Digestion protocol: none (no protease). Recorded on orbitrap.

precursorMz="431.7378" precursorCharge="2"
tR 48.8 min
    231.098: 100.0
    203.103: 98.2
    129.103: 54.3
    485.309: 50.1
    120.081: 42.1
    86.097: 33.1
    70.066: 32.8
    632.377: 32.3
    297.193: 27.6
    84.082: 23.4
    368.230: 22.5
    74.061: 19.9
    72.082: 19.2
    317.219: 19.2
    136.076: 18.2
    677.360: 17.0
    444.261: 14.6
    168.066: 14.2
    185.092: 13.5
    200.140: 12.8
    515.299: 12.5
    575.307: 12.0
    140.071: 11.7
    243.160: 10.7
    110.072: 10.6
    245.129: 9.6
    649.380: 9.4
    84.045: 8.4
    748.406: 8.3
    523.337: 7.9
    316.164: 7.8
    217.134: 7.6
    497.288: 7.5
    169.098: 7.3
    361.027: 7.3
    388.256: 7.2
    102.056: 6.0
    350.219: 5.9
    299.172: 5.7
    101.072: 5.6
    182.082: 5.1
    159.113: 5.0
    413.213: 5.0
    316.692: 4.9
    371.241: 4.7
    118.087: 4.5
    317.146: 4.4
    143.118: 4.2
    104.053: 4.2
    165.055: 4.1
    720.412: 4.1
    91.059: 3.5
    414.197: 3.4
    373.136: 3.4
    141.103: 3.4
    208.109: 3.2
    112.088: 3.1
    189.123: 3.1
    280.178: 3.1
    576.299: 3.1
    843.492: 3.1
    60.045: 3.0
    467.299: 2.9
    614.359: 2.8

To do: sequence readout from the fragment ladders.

The 2+ precursor ion, m/z 431.7378, has neutral mass 861.461 Da.

y series, read from the C-terminus, starting from water plus a proton (19.018):
y1 118.087: +99.069 = V
y2 189.123: +71.036 = A
y3 317.219: +128.096 = K
y4 388.256: +71.037 = A
y5 485.309: +97.053 = P
y6 632.377: +147.068 = F
Beyond the last y ion, up to the whole peptide (MH+): 230.09 = a gap consistent with E + T, or M + V

These singly charged ions give only part of the sequence: {230.09}FPAKAV.

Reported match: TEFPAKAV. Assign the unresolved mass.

The gap of 230.09 is TE, calculated 230.090.
Its calculated mass is 861.460 Da, and the precursor gives 861.461.

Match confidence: 0.99
Peaks accounted for: 70.066 imm. P; 72.082 imm. V; 74.061 a_1; 84.045 imm. E-18; 84.082 imm. K-17; 102.056 imm. E; 118.087 y_1; 120.081 imm. F; 141.103 internal PA-28; 169.098 internal PA; 189.123 y_2; 200.140 internal AK; 203.103 a_2; 217.134 internal FP-28; 231.098 b_2; 243.160 y_5^2; 245.129 internal FP; 297.193 internal PAK; 316.164 internal FPA; 316.692 y_6^2; 317.219 y_3; 368.230 internal PAKA; 388.256 y_4; 444.261 internal FPAK; 485.309 y_5; 632.377 y_6